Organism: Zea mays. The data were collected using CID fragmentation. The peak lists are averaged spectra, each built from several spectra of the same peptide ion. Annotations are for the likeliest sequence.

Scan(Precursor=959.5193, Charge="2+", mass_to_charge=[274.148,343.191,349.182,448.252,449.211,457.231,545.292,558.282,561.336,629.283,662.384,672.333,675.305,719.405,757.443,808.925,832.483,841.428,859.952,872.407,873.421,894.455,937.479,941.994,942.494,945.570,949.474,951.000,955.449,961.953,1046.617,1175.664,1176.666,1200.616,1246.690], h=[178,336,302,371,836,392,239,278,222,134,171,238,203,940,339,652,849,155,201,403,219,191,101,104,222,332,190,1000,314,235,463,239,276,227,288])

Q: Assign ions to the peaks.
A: 349.182 is y_3 | 448.252 is y_4 | 561.336 is y_5 | 662.384 is y_6 | 719.405 is y_7 | 832.483 is y_8 | 945.570 is y_9 | 1046.617 is y_10 | 1175.664 is y_11 | 1246.690 is y_12 | 343.191 is b_4 | 457.231 is b_5 | 558.282 is b_6 | 672.333 is b_7 | 872.407 is b_9 | 894.455 is y_18-NH3(2+) | 955.449 is b_10-H2O | 951.000 is prec-NH3(2+) | 873.421 is b_9 iso1 | 1176.666 is y_11 iso1

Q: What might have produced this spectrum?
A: LSAANTNAETILGTIVMAK
How sure: 99%